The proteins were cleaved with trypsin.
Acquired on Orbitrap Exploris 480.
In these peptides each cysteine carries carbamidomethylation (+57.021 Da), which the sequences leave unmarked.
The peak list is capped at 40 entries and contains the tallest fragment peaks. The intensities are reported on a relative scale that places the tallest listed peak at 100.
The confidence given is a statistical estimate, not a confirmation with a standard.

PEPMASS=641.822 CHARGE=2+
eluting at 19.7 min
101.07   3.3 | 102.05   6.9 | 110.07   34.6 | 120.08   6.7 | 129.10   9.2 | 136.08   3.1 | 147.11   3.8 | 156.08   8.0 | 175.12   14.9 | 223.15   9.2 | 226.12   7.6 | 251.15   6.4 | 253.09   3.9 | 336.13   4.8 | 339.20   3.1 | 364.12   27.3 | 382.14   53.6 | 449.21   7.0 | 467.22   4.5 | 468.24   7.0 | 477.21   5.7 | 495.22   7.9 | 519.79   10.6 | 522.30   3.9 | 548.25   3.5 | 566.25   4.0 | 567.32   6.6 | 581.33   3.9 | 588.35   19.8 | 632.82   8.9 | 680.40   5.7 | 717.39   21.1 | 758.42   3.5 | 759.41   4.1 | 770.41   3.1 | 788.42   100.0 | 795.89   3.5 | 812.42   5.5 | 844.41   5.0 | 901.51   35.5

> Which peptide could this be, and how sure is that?
- EDHIAEGSVAVR	99%

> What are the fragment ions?
a1 102.05; Imm-H 110.07; y1 175.12; int HI-28 223.15; int HI 251.15; int DH 253.09; b3-18 364.12; b3 382.14; a4 467.22; b4-18 477.21; b4 495.22; y10^2 519.79; b5-18 548.25; b5 566.25; y6 588.35; precursor-18^2 632.82; y7 717.39; y8 788.42; y9 901.51

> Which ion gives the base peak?
The ion y8 accounts for m/z 788.42: the last 8 residues (AEGSVAVR), charge 1+.

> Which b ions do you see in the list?
b3, b4 and b5.

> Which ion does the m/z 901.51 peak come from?
The m/z 901.51 peak is y9, meaning the last 9 residues (IAEGSVAVR), charge 1+.